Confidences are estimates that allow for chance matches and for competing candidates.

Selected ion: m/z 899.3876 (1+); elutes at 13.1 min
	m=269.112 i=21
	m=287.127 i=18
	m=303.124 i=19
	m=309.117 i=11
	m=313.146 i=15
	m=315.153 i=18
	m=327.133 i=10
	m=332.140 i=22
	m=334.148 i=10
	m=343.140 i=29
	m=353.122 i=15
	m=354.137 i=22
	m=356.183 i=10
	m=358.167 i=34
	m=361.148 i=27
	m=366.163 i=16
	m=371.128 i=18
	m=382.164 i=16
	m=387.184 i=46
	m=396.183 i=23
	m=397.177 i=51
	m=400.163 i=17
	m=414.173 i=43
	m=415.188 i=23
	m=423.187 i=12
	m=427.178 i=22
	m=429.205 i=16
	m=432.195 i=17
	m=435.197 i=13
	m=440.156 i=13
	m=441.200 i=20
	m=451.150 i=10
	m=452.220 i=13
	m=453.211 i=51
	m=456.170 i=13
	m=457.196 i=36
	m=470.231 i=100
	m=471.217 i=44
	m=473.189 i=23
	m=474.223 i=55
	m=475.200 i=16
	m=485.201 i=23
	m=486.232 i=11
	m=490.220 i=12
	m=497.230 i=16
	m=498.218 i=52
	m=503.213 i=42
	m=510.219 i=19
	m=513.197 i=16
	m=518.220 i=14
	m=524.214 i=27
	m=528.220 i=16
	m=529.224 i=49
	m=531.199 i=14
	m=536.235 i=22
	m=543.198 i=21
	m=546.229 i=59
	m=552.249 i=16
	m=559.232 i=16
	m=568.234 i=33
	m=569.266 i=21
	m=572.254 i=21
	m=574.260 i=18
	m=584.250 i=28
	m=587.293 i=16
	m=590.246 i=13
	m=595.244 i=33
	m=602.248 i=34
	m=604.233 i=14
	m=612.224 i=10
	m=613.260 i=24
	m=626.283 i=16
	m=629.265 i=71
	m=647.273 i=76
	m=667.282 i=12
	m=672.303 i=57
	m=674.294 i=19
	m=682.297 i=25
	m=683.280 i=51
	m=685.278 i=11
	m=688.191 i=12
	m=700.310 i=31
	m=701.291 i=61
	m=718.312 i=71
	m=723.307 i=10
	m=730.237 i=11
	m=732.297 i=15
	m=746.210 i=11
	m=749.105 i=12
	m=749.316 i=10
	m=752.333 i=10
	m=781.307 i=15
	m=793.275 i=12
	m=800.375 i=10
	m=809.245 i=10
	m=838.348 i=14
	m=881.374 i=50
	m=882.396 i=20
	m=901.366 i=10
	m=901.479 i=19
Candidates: {"ASQAGMTAY": 0.99}
Intensity explained: 29%
Protein: Calponin-3 (CNN3, Q15417)
Residues the ladder does not order: A1-Q3
Peaks accounted for:
287.127	b3
358.167	b4
361.148	internal AGMT
397.177	b5-H2O
415.188	b5
485.201	y4
524.214	y5-H2O
528.220	b6-H2O
546.229	b6
595.244	y6-H2O
613.260	y6
629.265	b7-H2O
647.273	b7
700.310	b8-H2O
701.291	b8-NH3
718.312	b8
723.307	y7-H2O
881.374	precursor-H2O

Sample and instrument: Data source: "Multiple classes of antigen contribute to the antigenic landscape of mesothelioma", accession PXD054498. The sample derives from Homo sapiens. The sample: material: pleural effusion cells; clinical group: epithelioid malignant pleural mesothelioma; extract: HLA class I peptides (W6/32 immunoprecipitation). The peptides went into the measurement without being digested by a protease. Source instrument: Bruker Daltonics timsTOF series.